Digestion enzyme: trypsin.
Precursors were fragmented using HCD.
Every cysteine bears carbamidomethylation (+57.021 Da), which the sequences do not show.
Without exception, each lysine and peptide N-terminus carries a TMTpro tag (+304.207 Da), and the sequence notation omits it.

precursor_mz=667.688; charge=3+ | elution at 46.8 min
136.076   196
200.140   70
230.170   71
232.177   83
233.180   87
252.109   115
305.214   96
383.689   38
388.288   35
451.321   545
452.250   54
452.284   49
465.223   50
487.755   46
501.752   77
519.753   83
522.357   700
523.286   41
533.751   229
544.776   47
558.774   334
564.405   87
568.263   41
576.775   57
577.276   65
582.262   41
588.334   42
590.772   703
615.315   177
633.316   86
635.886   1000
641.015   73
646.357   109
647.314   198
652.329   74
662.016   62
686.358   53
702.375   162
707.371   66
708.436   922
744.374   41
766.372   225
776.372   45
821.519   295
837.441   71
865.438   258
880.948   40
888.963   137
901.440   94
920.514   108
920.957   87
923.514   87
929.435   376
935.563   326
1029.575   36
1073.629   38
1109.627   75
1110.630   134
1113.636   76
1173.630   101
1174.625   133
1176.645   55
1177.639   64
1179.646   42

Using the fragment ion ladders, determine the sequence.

The neutral mass calculated from the precursor m/z 667.688 and charge 3+ is 2000.042 Da.

Series: y; read from: C-terminus; start: water plus a proton (19.018):
y1 451.321: +432.303 = K(+304.21)
y2 522.357: +71.036 = A
y3 708.436: +186.079 = W
y4 821.519: +113.083 = L/I
y5 935.563: +114.044 = N
Last y ion to MH+: 1065.49 = a gap, left open

From a start of one proton (1.007), the b ions read from the N-terminal end:
b1 452.250: +451.243 = M(+15.99) with the terminal +304.21
b2 523.286: +71.036 = A
b3 652.329: +129.043 = E
b4 766.372: +114.043 = N
b5 929.435: +163.063 = Y

Between the cleavages of b 929.435 and y 935.563, by the precursor mass: 137.06 = H

The spectrum matches M(ox)AENYHNIWAK, whose calculated mass is 2000.044 Da. Note that the steps do not separate L from I.

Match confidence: 99%
What each peak is:
451.32	y1 +K
522.36	y2 +A
708.44	y3 +W
821.52	y4 +I
935.56	y5 +N
452.25	b1 +M(ox)
523.29	b2 +A
652.33	b3 +E
766.37	b4 +N
929.44	b5 +Y
533.75	b6²⁺ +H
590.77	b7²⁺ +N
647.31	b8²⁺ +I
588.33	b3-CH4SO
702.38	b4-CH4SO
865.44	b5-CH4SO
582.26	b7-NH3²⁺
901.44	a5
646.36	precursor-CH4SO³⁺
662.02	precursor-NH3³⁺
252.11	internal HN
136.08	Imm-Y
305.21	whole tag